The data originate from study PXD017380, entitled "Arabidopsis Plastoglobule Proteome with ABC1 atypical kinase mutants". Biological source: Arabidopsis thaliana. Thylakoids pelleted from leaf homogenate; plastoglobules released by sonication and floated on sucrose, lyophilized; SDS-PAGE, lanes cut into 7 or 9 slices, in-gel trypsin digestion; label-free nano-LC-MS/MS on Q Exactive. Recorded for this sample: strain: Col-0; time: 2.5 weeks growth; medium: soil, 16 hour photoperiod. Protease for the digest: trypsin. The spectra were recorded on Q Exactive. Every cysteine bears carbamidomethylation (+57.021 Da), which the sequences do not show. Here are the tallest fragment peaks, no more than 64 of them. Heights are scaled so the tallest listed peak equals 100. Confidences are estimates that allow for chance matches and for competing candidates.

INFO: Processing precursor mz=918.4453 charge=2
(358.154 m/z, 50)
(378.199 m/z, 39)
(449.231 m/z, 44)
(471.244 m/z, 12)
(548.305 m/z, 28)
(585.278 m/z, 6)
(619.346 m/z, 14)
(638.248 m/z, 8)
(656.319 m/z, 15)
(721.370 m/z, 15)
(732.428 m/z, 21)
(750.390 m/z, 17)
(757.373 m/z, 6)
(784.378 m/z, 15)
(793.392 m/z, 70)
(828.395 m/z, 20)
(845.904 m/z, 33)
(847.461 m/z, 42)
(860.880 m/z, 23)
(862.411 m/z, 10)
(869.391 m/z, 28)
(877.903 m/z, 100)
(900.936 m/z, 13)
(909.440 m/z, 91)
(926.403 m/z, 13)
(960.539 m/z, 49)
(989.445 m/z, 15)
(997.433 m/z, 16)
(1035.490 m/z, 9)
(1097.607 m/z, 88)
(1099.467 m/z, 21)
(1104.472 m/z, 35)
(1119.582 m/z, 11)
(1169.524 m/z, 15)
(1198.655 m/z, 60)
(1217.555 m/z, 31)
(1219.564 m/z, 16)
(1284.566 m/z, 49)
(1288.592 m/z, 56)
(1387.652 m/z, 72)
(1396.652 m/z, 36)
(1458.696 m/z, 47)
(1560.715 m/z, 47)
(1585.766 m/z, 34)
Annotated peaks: 909.440 = prec-H2O^2, 1097.607 = y11, 1387.652 = b13, 793.392 = y16^2, 1198.655 = y12, 1288.592 = b12, 960.539 = y10, 1458.696 = b14, 449.231 = y5, 847.461 = y9, 378.199 = y4, 1104.472 = b10, 1585.766 = y16, 1217.555 = b11, 548.305 = y6, 732.428 = y8, 721.370 = y14^2, 989.445 = b9, 784.378 = y16-H2O^2, 619.346 = y7, 638.248 = b6
Shortlist:
1) SYSGNETHLDLAVASGSK (secure)
Formula: C77H122N22O30; Calculated mass: 1834.8697 Da; Stretches of unproven order: S1-Y2, S3-G4, N5-E6, S15-K18